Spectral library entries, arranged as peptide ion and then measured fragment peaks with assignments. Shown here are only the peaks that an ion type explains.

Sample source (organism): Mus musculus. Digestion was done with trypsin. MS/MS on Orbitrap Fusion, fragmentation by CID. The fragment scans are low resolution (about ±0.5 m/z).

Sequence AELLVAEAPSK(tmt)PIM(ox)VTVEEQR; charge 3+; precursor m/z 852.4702
314.36	28	b3
526.47	64	b5
527.51	16	b5 isotope
597.41	52	b6
598.51	20	b6 isotope
661.32	145	b11-H2O²⁺ or b11-NH3²⁺
670.34	174	b11²⁺
726.48	69	b7
727.46	28	b7 isotope
761.49	27	y6
762.46	14	y6 isotope
769.46	20	a8
797.46	238	b8
798.51	118	b8 isotope
880.42	999	y13²⁺
915.92	314	y14²⁺
980.47	263	y15²⁺
1015.31	128	y16²⁺
1065.47	81	y17²⁺
1121.71	27	y18²⁺
1217.49	191	y10
1218.44	121	y10 isotope
Certainty: 0.98